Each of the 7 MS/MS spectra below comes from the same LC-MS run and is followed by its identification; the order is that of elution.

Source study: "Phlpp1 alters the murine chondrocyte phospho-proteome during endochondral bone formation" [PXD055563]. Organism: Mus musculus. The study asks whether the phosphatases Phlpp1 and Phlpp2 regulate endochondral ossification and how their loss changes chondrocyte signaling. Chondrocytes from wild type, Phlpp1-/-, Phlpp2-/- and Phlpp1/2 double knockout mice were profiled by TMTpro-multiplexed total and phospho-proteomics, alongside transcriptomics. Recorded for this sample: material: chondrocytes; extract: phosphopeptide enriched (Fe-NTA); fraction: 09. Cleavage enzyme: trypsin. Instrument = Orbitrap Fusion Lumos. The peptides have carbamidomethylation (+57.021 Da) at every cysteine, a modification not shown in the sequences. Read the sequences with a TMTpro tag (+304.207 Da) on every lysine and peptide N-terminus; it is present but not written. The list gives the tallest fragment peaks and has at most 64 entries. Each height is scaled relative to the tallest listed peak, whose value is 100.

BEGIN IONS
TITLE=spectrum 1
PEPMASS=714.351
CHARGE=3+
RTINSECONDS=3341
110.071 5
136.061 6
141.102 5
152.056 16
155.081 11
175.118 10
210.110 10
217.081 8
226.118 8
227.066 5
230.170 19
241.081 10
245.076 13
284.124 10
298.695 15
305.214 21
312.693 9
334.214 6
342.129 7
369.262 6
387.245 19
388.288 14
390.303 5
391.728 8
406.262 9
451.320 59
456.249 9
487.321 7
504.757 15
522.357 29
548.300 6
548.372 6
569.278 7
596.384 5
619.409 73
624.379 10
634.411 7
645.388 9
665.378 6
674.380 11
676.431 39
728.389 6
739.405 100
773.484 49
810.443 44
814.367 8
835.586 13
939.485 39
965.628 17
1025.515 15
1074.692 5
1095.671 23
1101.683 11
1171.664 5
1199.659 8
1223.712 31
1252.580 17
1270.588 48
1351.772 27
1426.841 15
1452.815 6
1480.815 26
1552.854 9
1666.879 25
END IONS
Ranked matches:
* LS(+79.97)HDAESEDPGPAK, confident, 99%
Monoisotopic mass: 2140.0335 Da
Explained intensity: 55%
Bonds covered: 5 of 13
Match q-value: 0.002
Measured neutral mass: 2140.031 Da
Fragment assignments: [(451.320, "y1 +K"), (522.357, "y2 +A"), (619.409, "y3 +P"), (676.431, "y4 +G"), (773.484, "y5 +P"), (387.245, "y5^2+"), (487.321, "b2-H3PO4"), (624.379, "b3-H3PO4"), (312.693, "b3-H3PO4^2+"), (739.405, "b4-H3PO4"), (810.443, "b5-H3PO4"), (939.485, "b6-H3PO4"), (1270.588, "b9-H3PO4"), (390.303, "a1"), (155.081, "int. PG"), (217.081, "int. ES"), (226.118, "int. GPA"), (227.066, "int. ED-H2O"), (245.076, "int. ED"), (342.129, "int. EDP"), (110.071, "imm(H)"), (305.214, "intact tag")]

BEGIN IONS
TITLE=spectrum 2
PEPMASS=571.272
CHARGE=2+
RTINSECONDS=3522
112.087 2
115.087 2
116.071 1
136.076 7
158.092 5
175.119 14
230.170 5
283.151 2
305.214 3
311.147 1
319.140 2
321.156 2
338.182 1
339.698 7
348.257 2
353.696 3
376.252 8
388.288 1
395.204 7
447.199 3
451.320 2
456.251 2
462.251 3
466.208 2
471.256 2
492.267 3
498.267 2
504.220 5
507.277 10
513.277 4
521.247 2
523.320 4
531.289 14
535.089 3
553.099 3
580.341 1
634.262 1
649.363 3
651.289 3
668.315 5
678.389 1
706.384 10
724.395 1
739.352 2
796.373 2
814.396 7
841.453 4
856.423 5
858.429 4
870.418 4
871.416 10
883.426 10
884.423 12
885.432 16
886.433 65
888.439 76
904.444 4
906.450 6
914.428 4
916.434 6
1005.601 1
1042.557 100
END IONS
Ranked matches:
* AFGS(+79.97)GYR, probable, 90%
Monoisotopic mass: 1140.5290 Da
Explained intensity: 15%
Bonds covered: 6 of 6
Measured neutral mass: 1140.529 Da
Fragment assignments: [(175.119, "y1 +R"), (338.182, "y2 +Y"), (395.204, "y3 +G"), (376.252, "b1 +A"), (523.320, "b2 +F"), (580.341, "b3 +G"), (158.092, "y1-NH3"), (321.156, "y2-NH3"), (521.247, "y5-H3PO4"), (668.315, "y6-H3PO4"), (649.363, "b4-H3PO4"), (706.384, "b5-H3PO4"), (348.257, "a1"), (112.087, "imm(R-NH3)"), (136.076, "imm(Y)"), (305.214, "intact tag")]

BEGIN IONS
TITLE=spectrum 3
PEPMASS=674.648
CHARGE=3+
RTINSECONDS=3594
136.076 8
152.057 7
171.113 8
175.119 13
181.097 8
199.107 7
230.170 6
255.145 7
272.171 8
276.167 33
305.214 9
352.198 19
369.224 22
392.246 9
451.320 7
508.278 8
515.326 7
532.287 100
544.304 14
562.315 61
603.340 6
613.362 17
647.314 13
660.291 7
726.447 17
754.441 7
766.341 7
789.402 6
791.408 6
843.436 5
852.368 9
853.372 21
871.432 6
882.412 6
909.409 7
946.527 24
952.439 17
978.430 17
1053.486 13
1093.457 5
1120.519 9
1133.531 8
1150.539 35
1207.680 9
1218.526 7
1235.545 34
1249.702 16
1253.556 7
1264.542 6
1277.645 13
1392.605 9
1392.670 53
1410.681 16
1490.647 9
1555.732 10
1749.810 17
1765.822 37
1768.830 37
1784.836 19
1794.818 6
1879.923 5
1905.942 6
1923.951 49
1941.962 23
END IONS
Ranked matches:
* ARPTTDS(+79.97)FDDYPPR, confident, 99%
Monoisotopic mass: 2020.9216 Da
Explained intensity: 35%
Bonds covered: 7 of 13
Measured neutral mass: 2020.922 Da
Fragment assignments: [(175.119, "y1 +R"), (272.171, "y2 +P"), (369.224, "y3 +P"), (532.287, "y4 +Y"), (647.314, "y5 +D"), (909.409, "y7 +FD"), (946.527, "b6"), (1490.647, "b10"), (255.145, "y2-NH3"), (352.198, "y3-NH3"), (978.430, "y8-H3PO4"), (1093.457, "y9-H3PO4"), (1392.605, "y12-H3PO4"), (515.326, "b2-NH3"), (508.278, "b7-H3PO4^2+"), (1277.645, "b9-H3PO4"), (1392.670, "b10-H3PO4"), (1555.732, "b11-H3PO4"), (136.076, "imm(Y)"), (305.214, "intact tag")]

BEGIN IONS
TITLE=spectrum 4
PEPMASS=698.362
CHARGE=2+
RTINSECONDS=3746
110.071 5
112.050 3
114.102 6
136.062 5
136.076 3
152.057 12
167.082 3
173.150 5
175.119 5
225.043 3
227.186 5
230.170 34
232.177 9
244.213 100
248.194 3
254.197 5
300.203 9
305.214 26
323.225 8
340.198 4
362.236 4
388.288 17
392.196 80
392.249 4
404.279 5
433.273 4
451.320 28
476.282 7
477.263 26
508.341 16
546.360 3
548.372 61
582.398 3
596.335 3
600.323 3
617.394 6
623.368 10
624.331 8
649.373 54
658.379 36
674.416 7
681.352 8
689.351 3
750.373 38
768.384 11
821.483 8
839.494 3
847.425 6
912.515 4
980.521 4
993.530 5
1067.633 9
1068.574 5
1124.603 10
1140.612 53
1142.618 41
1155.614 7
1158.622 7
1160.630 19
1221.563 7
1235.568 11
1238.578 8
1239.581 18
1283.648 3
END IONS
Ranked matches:
* GDFGS(+79.97)PK, confident, 99%
Monoisotopic mass: 1394.7092 Da
Explained intensity: 31%
Bonds covered: 6 of 6
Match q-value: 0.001
Measured neutral mass: 1394.709 Da
Fragment assignments: [(451.320, "y1 +K"), (548.372, "y2 +P"), (362.236, "b1 +G"), (477.263, "b2 +D"), (624.331, "b3 +F"), (681.352, "b4 +G"), (617.394, "y3-H3PO4"), (674.416, "y4-H3PO4"), (821.483, "y5-H3PO4"), (750.373, "b5-H3PO4"), (847.425, "b6-H3PO4"), (596.335, "a3"), (649.373, "precursor-H3PO4^2+"), (689.351, "precursor-H2O^2+"), (305.214, "intact tag")]

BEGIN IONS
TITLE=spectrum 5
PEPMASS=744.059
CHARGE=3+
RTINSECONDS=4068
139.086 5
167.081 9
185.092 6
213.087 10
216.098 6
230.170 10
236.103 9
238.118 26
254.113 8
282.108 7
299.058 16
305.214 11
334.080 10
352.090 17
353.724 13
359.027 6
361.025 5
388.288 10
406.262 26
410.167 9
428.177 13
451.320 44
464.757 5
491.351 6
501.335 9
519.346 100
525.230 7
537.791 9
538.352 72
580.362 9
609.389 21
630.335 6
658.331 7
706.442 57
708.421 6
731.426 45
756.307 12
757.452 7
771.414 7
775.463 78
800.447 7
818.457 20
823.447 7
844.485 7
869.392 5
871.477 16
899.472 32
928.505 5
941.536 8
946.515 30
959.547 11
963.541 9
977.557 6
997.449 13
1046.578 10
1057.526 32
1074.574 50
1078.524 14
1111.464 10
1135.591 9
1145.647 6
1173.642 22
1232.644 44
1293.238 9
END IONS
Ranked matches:
* TLPDSQQVPSS(+79.97)PASK, probable, 95%
* TLPDSQQVPS(+79.97)SPASK, unlikely, 5%
Monoisotopic mass: 2229.1539 Da
Explained intensity: 66%
Bonds covered: 11 of 14
Measured neutral mass: 2229.155 Da
Fragment assignments under the best match: [(451.320, "y1 +K"), (538.352, "y2 +S"), (609.389, "y3 +A"), (706.442, "y4 +P"), (353.724, "y4^2+"), (1057.526, "y7 +PSS(+79.97)"), (406.262, "b1 +T"), (519.346, "b2 +L"), (731.426, "b4 +PD"), (818.457, "b5 +S"), (946.515, "b6 +Q"), (1074.574, "b7 +Q"), (1173.642, "b8 +V"), (775.463, "y5-H3PO4"), (959.547, "y7-H3PO4"), (501.335, "b2-H2O"), (800.447, "b5-H2O"), (928.505, "b6-H2O"), (491.351, "a2"), (1046.578, "a7"), (1145.647, "a8"), (167.081, "int. PS-H2O"), (185.092, "int. PS"), (213.087, "int. PD"), (216.098, "int. SQ"), (334.080, "int. PSS(+79.97)-H2O"), (352.090, "int. PSS(+79.97)"), (428.177, "int. PDSQ"), (305.214, "intact tag")]

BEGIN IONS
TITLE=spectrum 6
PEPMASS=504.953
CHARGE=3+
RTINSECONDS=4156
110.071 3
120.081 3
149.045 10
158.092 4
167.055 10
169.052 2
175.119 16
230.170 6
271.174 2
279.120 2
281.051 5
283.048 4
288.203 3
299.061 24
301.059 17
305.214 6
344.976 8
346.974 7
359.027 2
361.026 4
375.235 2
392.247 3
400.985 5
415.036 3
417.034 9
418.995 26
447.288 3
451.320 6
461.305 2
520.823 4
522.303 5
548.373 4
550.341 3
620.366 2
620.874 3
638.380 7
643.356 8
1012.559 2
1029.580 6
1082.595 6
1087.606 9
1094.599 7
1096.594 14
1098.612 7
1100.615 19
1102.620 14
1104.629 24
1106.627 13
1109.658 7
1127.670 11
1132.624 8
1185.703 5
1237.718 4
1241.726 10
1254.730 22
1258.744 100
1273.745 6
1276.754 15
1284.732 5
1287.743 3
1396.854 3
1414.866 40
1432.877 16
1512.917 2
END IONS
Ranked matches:
* SKS(+79.97)FSLR, probable, 85%
* S(+79.97)KSFSLR, unlikely, 5%
Monoisotopic mass: 1511.8358 Da
Explained intensity: 10%
Bonds covered: 5 of 6
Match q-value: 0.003
Measured neutral mass: 1511.837 Da
Fragment assignments under the best match: [(175.119, "y1 +R"), (288.203, "y2 +L"), (375.235, "y3 +S"), (522.303, "y4 +F"), (392.247, "b1 +S"), (158.092, "y1-NH3"), (271.174, "y2-NH3"), (447.288, "b3-H3PO4^2+"), (520.823, "b4-H3PO4^2+"), (1127.670, "b5-H3PO4"), (120.081, "imm(F)"), (305.214, "intact tag")]

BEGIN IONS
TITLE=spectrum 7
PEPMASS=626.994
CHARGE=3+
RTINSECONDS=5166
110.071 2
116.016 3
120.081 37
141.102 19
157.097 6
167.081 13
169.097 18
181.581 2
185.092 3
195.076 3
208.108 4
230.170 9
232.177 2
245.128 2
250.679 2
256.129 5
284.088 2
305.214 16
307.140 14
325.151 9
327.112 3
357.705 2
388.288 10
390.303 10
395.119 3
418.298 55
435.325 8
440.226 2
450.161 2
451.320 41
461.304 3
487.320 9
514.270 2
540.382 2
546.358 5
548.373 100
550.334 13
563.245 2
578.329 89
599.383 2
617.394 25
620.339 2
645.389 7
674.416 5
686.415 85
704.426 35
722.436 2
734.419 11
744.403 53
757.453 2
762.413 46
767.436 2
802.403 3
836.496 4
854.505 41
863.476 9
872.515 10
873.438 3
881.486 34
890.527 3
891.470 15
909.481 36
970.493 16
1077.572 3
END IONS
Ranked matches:
* LCPSFPASS(+79.97)PK, probable, 95%
Monoisotopic mass: 1877.9608 Da
Explained intensity: 73%
Bonds covered: 8 of 10
Measured neutral mass: 1877.960 Da
Fragment assignments: [(451.320, "y1 +K"), (548.373, "y2 +P"), (802.403, "y4 +SS(+79.97)"), (873.438, "y5 +A"), (970.493, "y6 +P"), (418.298, "b1 +L"), (578.329, "b2 +C"), (762.413, "b4 +PS"), (909.481, "b5 +F"), (1077.572, "b7 +PA"), (617.394, "y3-H3PO4"), (704.426, "y4-H3PO4"), (872.515, "y6-H3PO4"), (744.403, "b4-H2O"), (891.470, "b5-H2O"), (390.303, "a1"), (550.334, "a2"), (734.419, "a4"), (881.486, "a5"), (141.102, "int. PA-CO"), (157.097, "int. PS-CO"), (167.081, "int. PS-H2O"), (169.097, "int. PA"), (185.092, "int. PS"), (245.128, "int. FP"), (256.129, "int. PAS"), (120.081, "imm(F)"), (305.214, "intact tag")]